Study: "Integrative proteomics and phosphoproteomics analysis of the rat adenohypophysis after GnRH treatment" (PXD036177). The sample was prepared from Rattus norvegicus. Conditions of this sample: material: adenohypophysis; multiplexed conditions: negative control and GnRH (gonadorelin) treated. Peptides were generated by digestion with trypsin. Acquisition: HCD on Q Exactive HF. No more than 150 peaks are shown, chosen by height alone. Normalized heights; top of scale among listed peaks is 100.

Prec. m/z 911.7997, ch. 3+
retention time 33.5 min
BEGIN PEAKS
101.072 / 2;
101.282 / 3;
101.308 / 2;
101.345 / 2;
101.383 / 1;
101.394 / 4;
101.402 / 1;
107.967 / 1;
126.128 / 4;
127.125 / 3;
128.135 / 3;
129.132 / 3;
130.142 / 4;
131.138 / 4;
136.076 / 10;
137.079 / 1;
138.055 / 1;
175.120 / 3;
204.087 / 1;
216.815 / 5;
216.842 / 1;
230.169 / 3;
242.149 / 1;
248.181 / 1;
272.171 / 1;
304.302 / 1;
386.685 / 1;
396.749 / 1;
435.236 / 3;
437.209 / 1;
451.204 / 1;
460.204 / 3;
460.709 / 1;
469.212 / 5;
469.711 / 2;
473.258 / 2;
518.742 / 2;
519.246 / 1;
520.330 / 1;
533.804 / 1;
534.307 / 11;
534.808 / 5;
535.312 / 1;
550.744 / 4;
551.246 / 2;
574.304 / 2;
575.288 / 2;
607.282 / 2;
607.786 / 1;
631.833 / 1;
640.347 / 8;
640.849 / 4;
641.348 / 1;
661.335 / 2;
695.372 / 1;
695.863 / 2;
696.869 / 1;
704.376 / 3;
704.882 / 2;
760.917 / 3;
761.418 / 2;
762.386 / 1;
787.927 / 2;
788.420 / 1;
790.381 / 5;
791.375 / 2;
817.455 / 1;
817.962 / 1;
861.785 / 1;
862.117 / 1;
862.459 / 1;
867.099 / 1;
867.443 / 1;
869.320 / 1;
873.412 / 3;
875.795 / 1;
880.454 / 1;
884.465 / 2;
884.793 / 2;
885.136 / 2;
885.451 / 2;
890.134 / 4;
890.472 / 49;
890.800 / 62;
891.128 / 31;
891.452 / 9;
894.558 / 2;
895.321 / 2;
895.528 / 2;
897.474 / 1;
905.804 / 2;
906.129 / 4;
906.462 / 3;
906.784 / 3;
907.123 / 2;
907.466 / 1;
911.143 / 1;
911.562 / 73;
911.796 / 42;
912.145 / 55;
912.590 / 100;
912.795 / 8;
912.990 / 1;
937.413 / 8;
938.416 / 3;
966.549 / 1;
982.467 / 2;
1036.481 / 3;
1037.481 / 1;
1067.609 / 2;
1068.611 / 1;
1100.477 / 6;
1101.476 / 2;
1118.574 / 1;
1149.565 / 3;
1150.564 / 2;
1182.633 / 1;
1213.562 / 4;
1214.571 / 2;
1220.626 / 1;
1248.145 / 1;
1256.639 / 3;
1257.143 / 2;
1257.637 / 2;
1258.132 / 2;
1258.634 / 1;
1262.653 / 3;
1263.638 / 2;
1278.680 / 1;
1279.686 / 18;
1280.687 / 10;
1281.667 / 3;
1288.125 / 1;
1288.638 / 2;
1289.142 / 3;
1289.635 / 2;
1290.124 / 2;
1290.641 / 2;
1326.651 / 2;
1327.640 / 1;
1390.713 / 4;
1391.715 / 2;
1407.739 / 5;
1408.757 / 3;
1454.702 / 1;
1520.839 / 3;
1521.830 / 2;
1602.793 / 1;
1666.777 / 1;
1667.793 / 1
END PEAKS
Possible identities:
* [+229.1629]-GGETSEM[+15.9949]YLIQPDTSSK[+229.1629]PYR, 99%
Mods: a TMT 6/10/11-plex tag on the N-terminus, oxidation on M7 and a TMT 6/10/11-plex tag on K17; Precursor error: +1.5 ppm; Cleavages seen: 15 of 19; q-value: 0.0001; Neutral mass: 2732.377 Da; Order not shown by the fragments: G1-E3, P18-Y19
Matched peaks: 101.072 is Q immonium, 126.128 is reporter ion, 127.125 is reporter ion, 128.135 is reporter ion, 129.132 is reporter ion, 130.142 is reporter ion, 131.138 is reporter ion, 136.076 is Y immonium, 137.079 is Y immonium isotope, 175.120 is y_1, 230.169 is cleaved tag, 242.149 is internal IQ, 396.749 is y_4^2, 435.236 is y_3, 473.258 is b_3, 534.307 is y_7^2, 534.808 is y_7^2 isotope, 535.312 is y_7^2 2nd isotope, 574.304 is b_4, 631.833 is y_9-17^2, 640.347 is y_9^2, 640.849 is y_9^2 isotope, 641.348 is y_9^2 2nd isotope, 661.335 is b_5, 695.372 is y_10-18^2, 695.863 is y_10-17^2, 704.376 is y_10^2, 704.882 is y_10^2 isotope, 760.917 is y_11^2, 761.418 is y_11^2 isotope, 762.386 is a_6, 790.381 is b_6, 817.455 is y_12^2, 817.962 is y_12^2 isotope, 873.412 is b_7-64, 890.472 is y_13-17^2, 905.804 is precursor-18^3, 911.796 is precursor^3, 937.413 is b_7, 938.416 is b_7 isotope, 966.549 is y_6, 1036.481 is b_8-64, 1037.481 is b_8-64 isotope, 1067.609 is y_7, 1068.611 is y_7 isotope, 1100.477 is b_8, 1101.476 is b_8 isotope, 1149.565 is b_9-64, 1150.564 is b_9-64 isotope, 1182.633 is y_8, 1213.562 is b_9, 1214.571 is b_9 isotope, 1262.653 is y_9-17, 1279.686 is y_9, 1280.687 is y_9 isotope, 1326.651 is b_10, 1390.713 is y_10-17, 1391.715 is y_10-17 isotope, 1407.739 is y_10, 1454.702 is b_11, 1520.839 is y_11, 1521.830 is y_11 isotope, 1602.793 is b_13-64, 1666.777 is b_13, 1667.793 is b_13 isotope